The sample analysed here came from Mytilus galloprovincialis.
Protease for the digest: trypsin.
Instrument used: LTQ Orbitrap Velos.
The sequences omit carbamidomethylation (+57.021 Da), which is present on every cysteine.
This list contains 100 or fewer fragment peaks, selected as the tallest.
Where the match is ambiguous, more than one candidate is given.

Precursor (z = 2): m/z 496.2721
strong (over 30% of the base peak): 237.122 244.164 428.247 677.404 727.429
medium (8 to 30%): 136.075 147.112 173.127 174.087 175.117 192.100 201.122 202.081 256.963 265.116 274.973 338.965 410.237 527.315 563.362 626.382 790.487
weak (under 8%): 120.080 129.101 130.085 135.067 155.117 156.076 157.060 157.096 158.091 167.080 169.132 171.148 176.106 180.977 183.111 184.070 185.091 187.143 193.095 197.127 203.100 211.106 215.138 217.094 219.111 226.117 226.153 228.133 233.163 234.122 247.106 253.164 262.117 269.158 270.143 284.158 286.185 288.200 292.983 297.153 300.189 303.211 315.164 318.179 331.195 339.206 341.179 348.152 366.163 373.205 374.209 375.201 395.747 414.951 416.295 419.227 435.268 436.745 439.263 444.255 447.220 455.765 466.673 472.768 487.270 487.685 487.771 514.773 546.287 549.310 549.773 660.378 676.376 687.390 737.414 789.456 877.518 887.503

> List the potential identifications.
1. TYTVVPSPK, almost certain, 99%

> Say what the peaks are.
ion	m/z
y1-H2O	129.101
y1-NH3	130.085
immonium Y	136.075
y1	147.112
internal-PS-CO	157.096
internal-PS-H2O	167.080
internal-VP-CO	169.132
internal-TV-CO	173.127
internal-TV-H2O	183.111
internal-PS	185.091
internal-VP	197.127
internal-TV	201.122
y2-H2O	226.153
a2	237.122
y2	244.164
b2-H2O	247.106
b2	265.116
internal-VPS	284.158
internal-TVV	300.189
y3	331.195
b3-H2O	348.152
b3	366.163
y4-H2O	410.237
y4	428.247
y8-H2O²⁺	436.745
b4-H2O	447.220
parent-H2O²⁺	487.270
y5	527.315
b5-H2O	546.287
y6	626.382
y7	727.429

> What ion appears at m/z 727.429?
The ion observed at m/z 727.429 is y7. It represents the last 7 residues (TVVPSPK), charge 1+.

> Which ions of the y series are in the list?
y1, y2, y3, y4, y5, y6 and y7.